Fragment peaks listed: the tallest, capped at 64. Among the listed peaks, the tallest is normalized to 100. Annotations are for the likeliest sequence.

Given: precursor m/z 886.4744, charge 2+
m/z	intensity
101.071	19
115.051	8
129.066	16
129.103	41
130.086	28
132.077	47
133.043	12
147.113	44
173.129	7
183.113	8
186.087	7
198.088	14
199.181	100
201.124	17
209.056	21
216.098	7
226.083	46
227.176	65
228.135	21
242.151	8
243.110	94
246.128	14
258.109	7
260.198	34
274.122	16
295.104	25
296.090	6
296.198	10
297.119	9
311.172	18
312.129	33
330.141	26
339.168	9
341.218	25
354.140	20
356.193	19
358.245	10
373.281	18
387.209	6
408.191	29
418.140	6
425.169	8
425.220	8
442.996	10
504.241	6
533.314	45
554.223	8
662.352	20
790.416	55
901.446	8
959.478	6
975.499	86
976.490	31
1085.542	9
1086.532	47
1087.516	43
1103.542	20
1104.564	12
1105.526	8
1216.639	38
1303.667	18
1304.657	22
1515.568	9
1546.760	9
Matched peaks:
101.07,immonium Q
129.07,int(GA)
129.10,y1-H2O
130.09,y1-NH3
133.04,immonium C(cam)
147.11,y1
173.13,int(SL-CO)
183.11,int(SL-H2O)
186.09,int(QG)
198.09,int(QS-H2O)
199.18,a2
201.12,int(SL)
216.10,int(QS)
227.18,b2
228.14,int(LN)
242.15,int(LQ)
243.11,int(NQ)
246.13,int(C[+57.0215]L-CO)
258.11,int(GAE)
260.20,y2
274.12,int(C[+57.0215]L)
312.13,int(NQS-H2O)
330.14,int(NQS)
341.22,b3
356.19,int(LNQ)
373.28,y3
387.21,int(C[+57.0215]LL)
418.14,int(GAEC[+57.0215])
533.31,y4
662.35,y5
790.42,y7
901.45,y8-NH3
975.50,y9
1085.54,y10-H2O
1086.53,y10-NH3
1103.54,y10
1216.64,y11
1303.67,y12
Interpretation: ILNQSLQGQGAEC[+57.0215]LLK, 99%
Modified residues: carbamidomethylation on C13
Molecular formula: C75H130N22O25S
Theoretical neutral mass: 1770.9298 Da
Mass error: +2.5 ppm
Explained intensity: 71%
Backbone bonds with an ion: 12 of 15
From protein: FecR domain-containing protein (FUT82_09700, A0A0B7GVK9)

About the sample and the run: Sample details: material: cell pellet. Cleavage enzyme: trypsin. Source instrument: Q Exactive.